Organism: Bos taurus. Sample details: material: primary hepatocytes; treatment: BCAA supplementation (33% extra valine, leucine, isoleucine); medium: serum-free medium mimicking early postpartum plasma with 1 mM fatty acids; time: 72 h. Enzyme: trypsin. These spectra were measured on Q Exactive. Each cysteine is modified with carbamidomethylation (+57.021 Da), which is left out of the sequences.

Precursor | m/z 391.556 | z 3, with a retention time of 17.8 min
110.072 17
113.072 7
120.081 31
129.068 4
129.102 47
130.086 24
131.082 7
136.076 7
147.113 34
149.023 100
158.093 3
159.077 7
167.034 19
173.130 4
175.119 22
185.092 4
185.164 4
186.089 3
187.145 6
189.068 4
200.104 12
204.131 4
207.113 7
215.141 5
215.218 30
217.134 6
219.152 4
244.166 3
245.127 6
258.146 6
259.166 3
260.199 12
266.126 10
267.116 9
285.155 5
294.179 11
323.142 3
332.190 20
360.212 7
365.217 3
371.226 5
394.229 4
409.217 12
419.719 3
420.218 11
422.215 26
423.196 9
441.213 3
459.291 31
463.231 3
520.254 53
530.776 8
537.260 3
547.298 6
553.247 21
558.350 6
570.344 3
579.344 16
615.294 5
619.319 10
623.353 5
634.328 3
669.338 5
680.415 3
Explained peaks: 129.102 (y1-H2O); 130.086 (y1-NH3); 147.113 (y1); 258.146 (b2); 260.199 (y2); 371.226 (b3); 558.350 (y5); 615.294 (b5)
Plausible peptides:
#1 KELDEQVALK, 0.90
Chemical formula: C51H89N13O18
Calculated monoisotopic mass: 1171.6449 Da
Bonds covered: 5 of 9
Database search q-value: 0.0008